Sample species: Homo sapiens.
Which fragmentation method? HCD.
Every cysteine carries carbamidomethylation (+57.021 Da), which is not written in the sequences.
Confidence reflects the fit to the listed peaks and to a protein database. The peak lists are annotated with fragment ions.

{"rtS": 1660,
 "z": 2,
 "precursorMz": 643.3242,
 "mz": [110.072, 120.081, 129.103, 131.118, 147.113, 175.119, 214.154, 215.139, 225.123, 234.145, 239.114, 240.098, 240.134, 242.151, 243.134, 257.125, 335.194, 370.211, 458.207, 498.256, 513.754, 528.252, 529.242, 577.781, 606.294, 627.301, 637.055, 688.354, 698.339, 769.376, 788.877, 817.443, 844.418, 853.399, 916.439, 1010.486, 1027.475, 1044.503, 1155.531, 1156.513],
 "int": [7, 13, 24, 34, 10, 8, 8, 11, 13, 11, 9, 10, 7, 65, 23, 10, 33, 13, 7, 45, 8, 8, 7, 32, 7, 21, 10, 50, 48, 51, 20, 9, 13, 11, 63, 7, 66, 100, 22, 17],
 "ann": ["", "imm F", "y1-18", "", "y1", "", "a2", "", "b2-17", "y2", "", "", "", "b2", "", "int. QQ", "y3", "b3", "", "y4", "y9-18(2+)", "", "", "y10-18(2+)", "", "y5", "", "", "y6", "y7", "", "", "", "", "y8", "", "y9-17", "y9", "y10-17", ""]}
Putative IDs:
#1 IQQFAAEYTSK, 0.99
Modified residues: none | Formula: C58H88N14O19 | Calculated mass: 1284.6350 Da | Intensity explained: 70% | From protein: Ligand-dependent corepressor (LCOR, Q96JN0) | Species: Homo sapiens | Neutral mass: 1284.634 Da | Order taken from the database: I1-Q2